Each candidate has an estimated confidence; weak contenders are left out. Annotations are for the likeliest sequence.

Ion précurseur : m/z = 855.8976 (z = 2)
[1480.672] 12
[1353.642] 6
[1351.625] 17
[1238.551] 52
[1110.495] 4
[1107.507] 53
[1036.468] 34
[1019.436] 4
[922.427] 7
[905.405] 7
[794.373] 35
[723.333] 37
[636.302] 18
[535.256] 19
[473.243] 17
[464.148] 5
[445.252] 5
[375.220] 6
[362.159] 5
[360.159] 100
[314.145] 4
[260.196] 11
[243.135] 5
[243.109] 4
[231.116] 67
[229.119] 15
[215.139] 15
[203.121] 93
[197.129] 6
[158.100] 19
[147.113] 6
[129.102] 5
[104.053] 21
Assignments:
147.113 y1 +K
260.196 y2 +L
375.220 y3 +D
535.256 y4 +C(+57.02)
636.302 y5 +T
723.333 y6 +S
794.373 y7 +A
922.427 y8 +Q
1036.468 y9 +N
1107.507 y10 +A
1238.551 y11 +M
1351.625 y12 +I
1480.672 y13 +E
231.116 b2 +MV
360.159 b3 +E
473.243 b4 +I
129.102 y1-H2O
905.405 y8-NH3
1019.436 y9-NH3
203.121 a2
215.139 int(EI-CO)
229.119 int(VE)
243.109 int(NQ)
243.135 int(EI)
314.145 int(ANQ)
104.053 M immonium
ID: MVEIMANQASTC(+57.02)DLK
Reliability: very high, 99%
Calculated mass: 1709.7787 Da | Precursor mass error: +1.2 ppm | Share of listed intensity explained: 93% | Neutral mass: 1709.781 Da

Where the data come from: The proteins were cleaved with trypsin. MS/MS acquired on Q Exactive.